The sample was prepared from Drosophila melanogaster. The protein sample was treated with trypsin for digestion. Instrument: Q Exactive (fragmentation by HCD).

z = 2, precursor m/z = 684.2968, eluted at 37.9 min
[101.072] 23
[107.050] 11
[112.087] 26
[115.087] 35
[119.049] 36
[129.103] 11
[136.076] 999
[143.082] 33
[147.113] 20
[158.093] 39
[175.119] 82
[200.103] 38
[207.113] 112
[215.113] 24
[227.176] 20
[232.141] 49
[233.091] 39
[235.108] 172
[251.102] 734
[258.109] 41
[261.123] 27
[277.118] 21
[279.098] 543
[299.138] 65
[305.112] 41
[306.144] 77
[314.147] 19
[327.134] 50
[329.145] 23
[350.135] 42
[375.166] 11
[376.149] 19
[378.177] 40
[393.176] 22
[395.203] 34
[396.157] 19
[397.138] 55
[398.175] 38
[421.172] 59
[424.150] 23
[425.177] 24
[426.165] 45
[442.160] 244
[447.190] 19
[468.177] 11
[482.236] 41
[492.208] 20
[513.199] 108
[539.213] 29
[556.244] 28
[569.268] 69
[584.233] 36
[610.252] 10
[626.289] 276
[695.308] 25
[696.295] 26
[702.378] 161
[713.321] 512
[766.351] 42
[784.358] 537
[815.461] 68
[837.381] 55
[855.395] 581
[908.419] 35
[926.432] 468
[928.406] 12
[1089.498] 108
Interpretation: DYYAAASGSSYGR
Estimated probability: 0.99
Molecular formula: C59H82N16O22; Calculated monoisotopic mass: 1366.5790 Da; Precursor mass error: +0.1 ppm; Backbone bonds with an ion: 11 of 12; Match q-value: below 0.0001; Measured neutral mass: 1366.579 Da
Marked peaks: {"y1 +R": 175.12, "y2 +G": 232.14, "y3 +Y": 395.20, "y4 +S": 482.24, "y5 +S": 569.27, "y6 +G": 626.29, "y7 +S": 713.32, "y8 +A": 784.36, "y9 +A": 855.40, "y10 +A": 926.43, "y11 +Y": 1089.50, "b2 +DY": 279.10, "b3 +Y": 442.16, "b4 +A": 513.20, "b5 +A": 584.23, "y1-NH3": 158.09, "y2-NH3": 215.11, "y3-NH3": 378.18, "y7-H2O": 695.31, "y7-NH3": 696.30, "y8-H2O": 766.35, "y9-H2O": 837.38, "y10-H2O": 908.42, "b3-H2O": 424.15, "a2": 251.10, "a5": 556.24, "int AA-CO": 115.09, "int AA": 143.08, "int YA-CO": 207.11, "int YA": 235.11, "int YY-CO": 299.14, "int YAA": 306.14, "int YY": 327.13, "R-NH3 immonium": 112.09, "Y immonium": 136.08}